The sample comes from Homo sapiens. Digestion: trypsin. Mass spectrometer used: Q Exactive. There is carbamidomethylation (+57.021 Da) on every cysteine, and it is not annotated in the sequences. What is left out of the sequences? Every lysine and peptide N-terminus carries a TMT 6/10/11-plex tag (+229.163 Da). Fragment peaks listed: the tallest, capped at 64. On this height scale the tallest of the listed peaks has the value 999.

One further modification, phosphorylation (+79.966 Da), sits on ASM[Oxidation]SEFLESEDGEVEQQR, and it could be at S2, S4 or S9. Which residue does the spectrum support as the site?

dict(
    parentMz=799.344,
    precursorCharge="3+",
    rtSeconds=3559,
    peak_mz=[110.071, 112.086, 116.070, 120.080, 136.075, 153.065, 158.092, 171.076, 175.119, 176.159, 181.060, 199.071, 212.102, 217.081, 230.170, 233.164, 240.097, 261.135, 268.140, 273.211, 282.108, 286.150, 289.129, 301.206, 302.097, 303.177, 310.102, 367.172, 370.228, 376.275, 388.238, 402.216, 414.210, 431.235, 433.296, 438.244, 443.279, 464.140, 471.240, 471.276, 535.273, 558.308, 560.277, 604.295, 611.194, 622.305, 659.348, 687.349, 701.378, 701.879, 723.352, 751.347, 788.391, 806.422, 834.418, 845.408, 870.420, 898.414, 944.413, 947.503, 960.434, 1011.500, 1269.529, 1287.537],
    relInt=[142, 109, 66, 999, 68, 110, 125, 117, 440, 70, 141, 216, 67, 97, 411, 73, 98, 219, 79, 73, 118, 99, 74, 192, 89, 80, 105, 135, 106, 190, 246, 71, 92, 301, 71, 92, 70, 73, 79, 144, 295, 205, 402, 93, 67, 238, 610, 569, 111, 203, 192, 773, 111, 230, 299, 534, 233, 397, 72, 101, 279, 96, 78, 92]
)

The residue carrying it is S9: ASM[Oxidation]SEFLES[Phospho]EDGEVEQQR. S9, not S4, is consistent with b4 at 622.305, b5 at 751.347 and b6 at 898.414. The ion evidence from b3 at 535.273, b5 at 751.347 and b6 at 898.414 matches a modified S9 and not a modification on S2.

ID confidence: confident, 99%
Peak labels: 175.119 (y1), 303.177 (y2), 431.235 (y3), 560.277 (y4), 659.348 (y5), 788.391 (y6), 845.408 (y7), 960.434 (y8), 301.206 (b1), 388.238 (b2), 535.273 (b3), 622.305 (b4), 751.347 (b5), 898.414 (b6), 1011.500 (b7), 158.092 (y1-NH3), 286.150 (y2-NH3), 414.210 (y3-NH3), 1287.537 (y11-H3PO4), 370.228 (b2-H2O), 471.276 (b3-CH4SO), 558.308 (b4-CH4SO), 604.295 (b4-H2O), 687.349 (b5-CH4SO), 834.418 (b6-CH4SO), 947.503 (b7-CH4SO), 273.211 (a1), 723.352 (a5), 870.420 (a6), 199.071 (int. SE-H2O), 217.081 (int. SE), 302.097 (int. EDG), 112.086 (immonium R-NH3), 120.080 (immonium F), 230.170 (whole tag)